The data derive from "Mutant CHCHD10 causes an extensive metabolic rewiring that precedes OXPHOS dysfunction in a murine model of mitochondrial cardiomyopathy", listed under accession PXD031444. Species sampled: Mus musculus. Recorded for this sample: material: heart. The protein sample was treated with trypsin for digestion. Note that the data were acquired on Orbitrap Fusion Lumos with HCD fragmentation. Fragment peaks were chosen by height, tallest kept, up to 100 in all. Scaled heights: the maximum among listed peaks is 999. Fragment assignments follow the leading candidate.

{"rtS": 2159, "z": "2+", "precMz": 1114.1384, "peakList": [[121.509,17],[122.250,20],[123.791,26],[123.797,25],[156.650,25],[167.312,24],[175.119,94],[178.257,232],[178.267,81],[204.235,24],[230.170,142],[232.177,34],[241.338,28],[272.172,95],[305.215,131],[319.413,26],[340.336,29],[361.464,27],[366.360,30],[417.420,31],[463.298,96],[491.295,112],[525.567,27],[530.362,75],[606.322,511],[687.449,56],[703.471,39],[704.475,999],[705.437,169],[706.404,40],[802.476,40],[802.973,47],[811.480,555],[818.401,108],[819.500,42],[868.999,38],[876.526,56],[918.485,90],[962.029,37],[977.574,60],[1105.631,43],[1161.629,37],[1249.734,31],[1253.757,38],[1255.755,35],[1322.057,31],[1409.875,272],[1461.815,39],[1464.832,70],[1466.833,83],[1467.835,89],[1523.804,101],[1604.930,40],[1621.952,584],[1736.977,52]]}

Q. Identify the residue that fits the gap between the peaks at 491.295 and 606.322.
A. The difference is 115.027, which corresponds to aspartate (D), residue mass 115.027.

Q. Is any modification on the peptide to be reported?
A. Yes: a TMTpro tag on the N-terminus, a TMTpro tag on K5 and a TMTpro tag on K9.

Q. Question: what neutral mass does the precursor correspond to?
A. The calculation (m/z − 1.00728) × 2 returns 2226.262 Da.

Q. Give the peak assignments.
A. y3 704.475, y9 1621.952, y9++ 811.480, b2 606.322, y7 1409.875, y7++ 705.437, whole tag 305.215, b1 491.295, b4 818.401, b8 1523.804, a1 463.298, y2 272.172, y1 175.119, internal PDK[TMTpro]TGD 918.485, internal K[TMTpro]P 530.362, y6 977.574, y5 876.526, y3-NH3 687.449, y10 1736.977, y9-NH3++ 802.973, precursor-NH3++ 1105.631, y4 819.500, y4-NH3 802.476, y9-NH3 1604.930, internal DK[TMTpro]TG 706.404, y10++ 868.999

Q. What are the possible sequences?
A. [TMTpro]-WDPDK[TMTpro]TGDK[TMTpro]PR (confidence 99%)

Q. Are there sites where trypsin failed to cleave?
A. 1, located after K5.

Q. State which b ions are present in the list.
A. b1, b2, b4 and b8.